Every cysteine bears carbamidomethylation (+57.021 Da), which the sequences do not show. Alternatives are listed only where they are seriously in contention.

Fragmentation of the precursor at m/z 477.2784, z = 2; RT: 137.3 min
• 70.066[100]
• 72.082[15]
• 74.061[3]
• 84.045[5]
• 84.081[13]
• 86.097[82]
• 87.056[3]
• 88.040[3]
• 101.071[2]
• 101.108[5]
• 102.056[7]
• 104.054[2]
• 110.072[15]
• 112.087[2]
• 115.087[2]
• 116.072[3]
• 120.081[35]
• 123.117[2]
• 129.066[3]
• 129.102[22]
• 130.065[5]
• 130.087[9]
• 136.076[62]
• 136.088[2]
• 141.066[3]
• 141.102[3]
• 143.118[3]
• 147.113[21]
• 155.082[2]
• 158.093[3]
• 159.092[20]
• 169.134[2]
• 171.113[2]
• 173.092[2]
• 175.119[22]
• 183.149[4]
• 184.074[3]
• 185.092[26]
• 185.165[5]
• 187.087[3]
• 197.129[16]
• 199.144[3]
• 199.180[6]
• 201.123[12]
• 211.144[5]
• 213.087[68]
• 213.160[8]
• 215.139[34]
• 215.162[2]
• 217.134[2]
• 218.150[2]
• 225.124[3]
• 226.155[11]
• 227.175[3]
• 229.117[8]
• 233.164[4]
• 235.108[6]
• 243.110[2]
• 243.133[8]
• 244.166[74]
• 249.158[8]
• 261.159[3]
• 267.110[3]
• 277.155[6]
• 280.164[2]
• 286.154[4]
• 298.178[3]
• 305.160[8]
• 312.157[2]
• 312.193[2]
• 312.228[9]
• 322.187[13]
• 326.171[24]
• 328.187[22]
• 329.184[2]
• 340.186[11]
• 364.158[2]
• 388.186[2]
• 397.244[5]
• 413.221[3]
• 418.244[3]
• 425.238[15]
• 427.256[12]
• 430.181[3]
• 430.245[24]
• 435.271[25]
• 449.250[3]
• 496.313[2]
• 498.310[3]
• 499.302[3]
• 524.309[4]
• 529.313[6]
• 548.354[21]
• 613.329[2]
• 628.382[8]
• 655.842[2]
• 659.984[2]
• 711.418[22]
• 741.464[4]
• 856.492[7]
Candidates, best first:
  PDIVVWPK: 99%
PTMs: none | Precursor error: +4.2 ppm | Intensity explained: 60% | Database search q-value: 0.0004 | From protein: Alkyldihydroxyacetonephosphate synthase (ads-1, O45218) | Protein positions: 135-142 | Precursor neutral mass: 952.542 Da | Termini: one end was not made by the enzyme | Order not shown by the fragments: none
Peaks accounted for:
* 70.066 = imm. P
* 72.082 = imm. V
* 84.081 = imm. K-NH3
* 86.097 = imm. L/I
* 88.040 = imm. D
* 101.108 = imm. K
* 129.102 = y1-H2O
* 130.087 = y1-NH3
* 147.113 = y1
* 159.092 = imm. W
* 185.092 = a2
* 185.165 = int(IV-CO)
* 199.144 = int(VV)
* 201.123 = int(DI-CO)
* 213.087 = b2
* 213.160 = int(IV)
* 226.155 = y2-H2O
* 229.117 = int(DI)
* 244.166 = y2
* 286.154 = int(VW)
* 298.178 = a3
* 312.228 = int(IVV)
* 326.171 = b3
* 328.187 = int(DIV)
* 397.244 = a4
* 413.221 = y3-NH3
* 425.238 = b4
* 427.256 = int(DIVV)
* 430.245 = y3
* 496.313 = a5
* 498.310 = int(IVVW)
* 524.309 = b5
* 529.313 = y4
* 628.382 = y5
* 741.464 = y6
* 856.492 = y7

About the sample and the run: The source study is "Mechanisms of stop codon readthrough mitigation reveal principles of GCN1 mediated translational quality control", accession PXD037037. The study's record names Caenorhabditis elegans and Homo sapiens. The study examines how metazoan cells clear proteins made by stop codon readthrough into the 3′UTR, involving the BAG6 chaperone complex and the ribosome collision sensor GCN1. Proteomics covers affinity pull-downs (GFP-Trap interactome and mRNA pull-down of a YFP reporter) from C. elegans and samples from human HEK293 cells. The proteins were cleaved with trypsin. Acquisition details: instrument Q Exactive HF, fragmentation HCD.